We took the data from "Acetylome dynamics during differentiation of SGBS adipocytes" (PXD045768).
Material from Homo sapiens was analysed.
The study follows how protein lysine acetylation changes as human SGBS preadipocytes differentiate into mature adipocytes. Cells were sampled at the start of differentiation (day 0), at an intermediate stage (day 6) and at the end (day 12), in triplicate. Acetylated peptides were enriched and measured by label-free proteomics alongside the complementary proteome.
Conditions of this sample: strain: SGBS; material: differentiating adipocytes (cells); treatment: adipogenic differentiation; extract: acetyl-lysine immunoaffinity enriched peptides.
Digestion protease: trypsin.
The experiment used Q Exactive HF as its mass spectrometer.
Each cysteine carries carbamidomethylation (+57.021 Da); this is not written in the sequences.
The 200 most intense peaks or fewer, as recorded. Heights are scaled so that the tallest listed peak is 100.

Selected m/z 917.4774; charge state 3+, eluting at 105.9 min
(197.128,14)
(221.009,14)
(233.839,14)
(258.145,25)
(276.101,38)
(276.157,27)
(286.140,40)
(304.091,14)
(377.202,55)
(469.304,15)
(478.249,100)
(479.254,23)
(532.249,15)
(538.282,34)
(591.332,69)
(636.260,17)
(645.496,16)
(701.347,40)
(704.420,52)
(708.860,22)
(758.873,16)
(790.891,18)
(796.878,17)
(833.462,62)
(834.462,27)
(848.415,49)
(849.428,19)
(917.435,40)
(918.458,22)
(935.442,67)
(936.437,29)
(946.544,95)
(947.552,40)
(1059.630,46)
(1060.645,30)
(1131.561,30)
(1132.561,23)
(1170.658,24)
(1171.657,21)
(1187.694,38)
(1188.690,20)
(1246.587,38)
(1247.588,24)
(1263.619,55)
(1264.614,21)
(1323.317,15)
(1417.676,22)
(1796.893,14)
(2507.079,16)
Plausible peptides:
  VIGMHYFSPVDK(ac)M(ox)QLLEIITTEK (near certain)
Mods: acetylation on K12 and oxidation on M13
Backbone bonds with an ion: 16 of 22
Source protein: Trifunctional enzyme subunit alpha, mitochondrial (HADHA, P40939)
Location: 494-516
Neutral mass: 2749.410 Da
Stretches of unproven order: V1-H5, P9-V10, E22-K23
Fragment annotation: 276.157 -> y2 +EK; 377.202 -> y3 +T; 478.249 -> y4 +T; 591.332 -> y5 +I; 704.420 -> y6 +I; 833.462 -> y7 +E; 946.544 -> y8 +L; 1059.630 -> y9 +L; 1187.694 -> y10 +Q; 538.282 -> b5; 701.347 -> b6 +Y; 848.415 -> b7 +F; 935.442 -> b8 +S; 1131.561 -> b10 +PV; 1246.587 -> b11 +D; 708.860 -> b12^2 +K(ac); 258.145 -> y2-H2O; 1170.658 -> y10-NH3; 197.128 -> int(PV); 276.101 -> int(M(ox)Q); 286.140 -> int(DK(ac)); 469.304 -> int(LLEI); 479.254 -> y4+i; 834.462 -> y7+i; 947.552 -> y8+i; 1132.561 -> b10+i; 1171.657 -> y10-NH3+i; 1188.690 -> y10+i; 1247.588 -> b11+i